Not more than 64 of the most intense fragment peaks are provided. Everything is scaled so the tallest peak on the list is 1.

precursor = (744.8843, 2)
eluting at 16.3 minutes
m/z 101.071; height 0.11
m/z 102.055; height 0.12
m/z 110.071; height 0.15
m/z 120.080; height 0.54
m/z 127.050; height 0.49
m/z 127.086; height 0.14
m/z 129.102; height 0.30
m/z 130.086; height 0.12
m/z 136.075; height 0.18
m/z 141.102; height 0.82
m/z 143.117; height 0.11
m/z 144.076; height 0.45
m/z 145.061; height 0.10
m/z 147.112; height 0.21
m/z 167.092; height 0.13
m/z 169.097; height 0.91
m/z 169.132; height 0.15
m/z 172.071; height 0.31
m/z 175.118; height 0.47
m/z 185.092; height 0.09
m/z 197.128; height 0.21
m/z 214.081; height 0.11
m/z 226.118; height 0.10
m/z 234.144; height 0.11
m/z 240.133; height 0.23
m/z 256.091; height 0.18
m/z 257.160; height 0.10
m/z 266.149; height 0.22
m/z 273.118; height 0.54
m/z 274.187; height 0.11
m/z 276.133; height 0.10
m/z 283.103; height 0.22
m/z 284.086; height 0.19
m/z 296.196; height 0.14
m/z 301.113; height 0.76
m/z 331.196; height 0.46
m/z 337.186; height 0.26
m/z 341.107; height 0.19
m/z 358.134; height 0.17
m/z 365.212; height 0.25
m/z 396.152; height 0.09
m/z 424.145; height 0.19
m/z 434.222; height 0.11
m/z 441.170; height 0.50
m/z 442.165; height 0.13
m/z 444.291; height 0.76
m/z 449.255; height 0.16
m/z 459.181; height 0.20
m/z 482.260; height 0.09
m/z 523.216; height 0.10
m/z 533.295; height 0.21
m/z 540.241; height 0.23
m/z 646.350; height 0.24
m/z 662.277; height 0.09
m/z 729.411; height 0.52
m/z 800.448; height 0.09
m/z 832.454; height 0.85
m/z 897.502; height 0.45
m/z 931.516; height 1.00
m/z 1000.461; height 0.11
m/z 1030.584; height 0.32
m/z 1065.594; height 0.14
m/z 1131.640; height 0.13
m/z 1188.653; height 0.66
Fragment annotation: y1 at 175.118, y2 at 274.187, y4 at 444.291, y6 at 646.350, y8 at 832.454, y9 at 931.516, y10 at 1030.584, y11 at 1131.640, y12 at 1188.653, b1 at 172.071, b2 at 301.113, b3 at 358.134, b4 at 459.181, y2-NH3 at 257.160, b2-H2O at 283.103, b2-NH3 at 284.086, b3-NH3 at 341.107, b4-H2O at 441.170, b5-H2O at 540.241, a1 at 144.076, a2 at 273.118, imm E at 102.055
What it could be:
* (cam)-NEGTVVSVSDGIVR [likely]

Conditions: The proteins had been digested by trypsin. Spectra from Q Exactive HF, fragmentation method HCD.